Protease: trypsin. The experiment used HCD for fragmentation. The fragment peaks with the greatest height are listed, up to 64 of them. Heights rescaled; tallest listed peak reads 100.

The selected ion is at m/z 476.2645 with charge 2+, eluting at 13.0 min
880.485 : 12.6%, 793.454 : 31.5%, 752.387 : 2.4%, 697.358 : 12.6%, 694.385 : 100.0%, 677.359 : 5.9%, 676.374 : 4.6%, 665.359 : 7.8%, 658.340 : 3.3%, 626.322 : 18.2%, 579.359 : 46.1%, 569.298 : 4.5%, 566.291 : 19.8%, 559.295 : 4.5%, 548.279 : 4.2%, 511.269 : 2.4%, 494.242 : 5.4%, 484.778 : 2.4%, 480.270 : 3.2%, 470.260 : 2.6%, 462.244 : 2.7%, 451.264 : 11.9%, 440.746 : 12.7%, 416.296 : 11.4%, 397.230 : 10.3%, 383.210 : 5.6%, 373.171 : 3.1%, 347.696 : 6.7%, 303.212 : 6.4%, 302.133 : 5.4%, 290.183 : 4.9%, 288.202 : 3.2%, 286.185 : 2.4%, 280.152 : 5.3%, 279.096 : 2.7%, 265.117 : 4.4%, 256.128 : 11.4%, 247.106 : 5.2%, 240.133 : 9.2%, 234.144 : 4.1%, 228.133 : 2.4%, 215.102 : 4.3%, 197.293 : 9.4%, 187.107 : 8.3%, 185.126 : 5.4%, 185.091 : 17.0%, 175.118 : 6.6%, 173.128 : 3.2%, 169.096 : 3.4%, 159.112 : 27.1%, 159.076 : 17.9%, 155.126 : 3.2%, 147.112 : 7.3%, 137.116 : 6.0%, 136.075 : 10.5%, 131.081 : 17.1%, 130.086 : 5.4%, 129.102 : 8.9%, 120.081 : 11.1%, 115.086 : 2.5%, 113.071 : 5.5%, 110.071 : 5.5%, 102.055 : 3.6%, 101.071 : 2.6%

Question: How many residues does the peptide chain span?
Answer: Length: 8 residues.

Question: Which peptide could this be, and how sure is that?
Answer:
  ASVDYIRK, 99%

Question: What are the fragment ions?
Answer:
129.102  y1-H2O
130.086  y1-NH3
131.081  a2
136.075  Imm-Y
147.112  y1
159.076  b2
159.112  internal-SV-CO
169.096  internal-SV-H2O
187.107  internal-SV
215.102  internal-VD
240.133  b3-H2O
279.096  internal-DY
286.185  y2-NH3
290.183  y4(2+)
302.133  internal-SVD
303.212  y2
347.696  y5(2+)
373.171  b4
397.230  y6(2+)
416.296  y3
440.746  y7(2+)
548.279  internal-DYIR
579.359  y4
676.374  y5-H2O
677.359  y5-NH3
694.385  y5
793.454  y6
880.485  y7

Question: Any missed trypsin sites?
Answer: 1 missed: after R7.

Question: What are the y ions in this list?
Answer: y1, y2, y3, y4, y5, y6 and y7.